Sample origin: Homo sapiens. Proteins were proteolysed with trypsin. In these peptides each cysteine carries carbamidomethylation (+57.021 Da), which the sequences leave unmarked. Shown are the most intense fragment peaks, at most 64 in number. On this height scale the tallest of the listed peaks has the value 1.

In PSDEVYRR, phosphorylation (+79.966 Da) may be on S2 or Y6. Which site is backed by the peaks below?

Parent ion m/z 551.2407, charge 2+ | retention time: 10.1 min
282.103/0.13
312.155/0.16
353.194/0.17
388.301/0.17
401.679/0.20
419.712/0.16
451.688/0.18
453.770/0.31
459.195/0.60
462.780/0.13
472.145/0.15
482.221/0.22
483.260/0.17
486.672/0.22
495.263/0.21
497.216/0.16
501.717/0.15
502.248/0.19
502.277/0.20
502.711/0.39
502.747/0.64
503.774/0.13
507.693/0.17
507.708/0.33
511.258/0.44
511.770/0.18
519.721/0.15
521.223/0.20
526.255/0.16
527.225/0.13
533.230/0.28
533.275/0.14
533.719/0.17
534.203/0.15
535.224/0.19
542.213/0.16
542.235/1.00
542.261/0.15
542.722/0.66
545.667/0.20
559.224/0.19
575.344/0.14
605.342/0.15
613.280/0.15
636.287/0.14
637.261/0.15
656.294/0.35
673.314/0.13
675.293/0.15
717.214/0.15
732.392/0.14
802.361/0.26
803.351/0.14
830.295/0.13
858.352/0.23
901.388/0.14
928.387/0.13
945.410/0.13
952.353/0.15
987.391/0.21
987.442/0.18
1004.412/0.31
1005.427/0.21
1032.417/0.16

So it is Y6: PSDEVY[Phospho]RR. The site that agrees with y5++ at 401.679, y6++ at 459.195 and y5 at 802.361 is Y6 and not S2.

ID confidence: 95%
Matched peaks: b3-H2O (282.103), y5++ (401.679), y6++ (459.195), int EVY[Phospho] (472.145), precursor-H3PO4++ (502.248), y7++ (502.711), precursor-H2O++ (542.235), precursor-NH3++ (542.722), y4-NH3 (656.294), y4 (673.314), y5 (802.361), y7-NH3 (987.391), y7 (1004.412)